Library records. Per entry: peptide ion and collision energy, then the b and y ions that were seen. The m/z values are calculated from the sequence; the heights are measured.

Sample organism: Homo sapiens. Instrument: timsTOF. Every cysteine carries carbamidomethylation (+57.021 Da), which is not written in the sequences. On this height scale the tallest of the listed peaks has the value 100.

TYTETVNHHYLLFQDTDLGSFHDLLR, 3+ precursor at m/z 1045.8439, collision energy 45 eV
	{401.287, 78} "y3"
	{516.314, 83} "y4"
	{529.293, 100} "y9^2"
	{653.373, 52} "y5"
	{680.320, 48} "b11^2"
	{736.862, 72} "b12^2"
	{800.441, 48} "y6"
	{810.396, 9} "b13^2"
	{874.426, 30} "b14^2"
	{931.939, 91} "b15^2"
	{944.495, 47} "y8"
	{945.491, 49} "y16^2"
	{946.427, 74} "b8"
	{1083.485, 44} "b9"
	{1359.633, 41} "b11"

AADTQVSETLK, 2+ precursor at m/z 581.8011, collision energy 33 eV
	{258.108, 100} "b3"
	{359.156, 48} "b4"
	{361.245, 64} "y3"
	{577.319, 89} "y5"
	{676.388, 62} "y6"
	{804.446, 37} "y7"
	{905.494, 8} "y8"
	{1016.490, 29} "b10"
	{1020.521, 40} "y9"

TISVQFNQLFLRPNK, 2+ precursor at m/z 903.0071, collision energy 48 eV
	{302.171, 80} "b3"
	{358.208, 78} "y3"
	{401.239, 73} "b4"
	{514.310, 85} "y4"
	{529.298, 59} "b5"
	{627.394, 66} "y5"
	{774.462, 88} "y6"
	{887.546, 51} "y7"
	{918.468, 67} "b8"
	{1015.605, 67} "y8"
	{1031.552, 71} "b9"
	{1129.648, 100} "y9"
	{1276.716, 65} "y10"